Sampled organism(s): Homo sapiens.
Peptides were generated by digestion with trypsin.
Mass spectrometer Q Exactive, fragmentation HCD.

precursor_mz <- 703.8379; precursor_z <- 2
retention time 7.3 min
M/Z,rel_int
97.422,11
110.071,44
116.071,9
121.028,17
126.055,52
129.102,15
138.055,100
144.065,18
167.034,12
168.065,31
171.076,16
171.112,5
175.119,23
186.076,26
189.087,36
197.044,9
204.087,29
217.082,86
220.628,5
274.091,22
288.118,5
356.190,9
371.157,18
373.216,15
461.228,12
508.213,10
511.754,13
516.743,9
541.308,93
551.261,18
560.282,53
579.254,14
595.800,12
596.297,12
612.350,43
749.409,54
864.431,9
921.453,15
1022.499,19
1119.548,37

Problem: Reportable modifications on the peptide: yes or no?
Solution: No.

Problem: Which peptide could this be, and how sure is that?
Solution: SEAPTGDHAPAPTR
P(correct): 99%
Alternatives: none found

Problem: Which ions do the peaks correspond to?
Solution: y1 +R 175.119, y3 +PT 373.216, y5 +PA 541.308, y6 +A 612.350, y7 +H 749.409, y8 +D 864.431, y9 +G 921.453, y9++ 461.228, y10 +T 1022.499, y10++ 511.754, y11 +P 1119.548, y11++ 560.282, y12++ +A 595.800, b2 +SE 217.082, b3 +A 288.118, y3-NH3 356.190, a2 189.087, PTGD internal 371.157, PTGDH internal 508.213, PTGDHA internal 579.254, imm H 110.071, y12++ isotope 596.297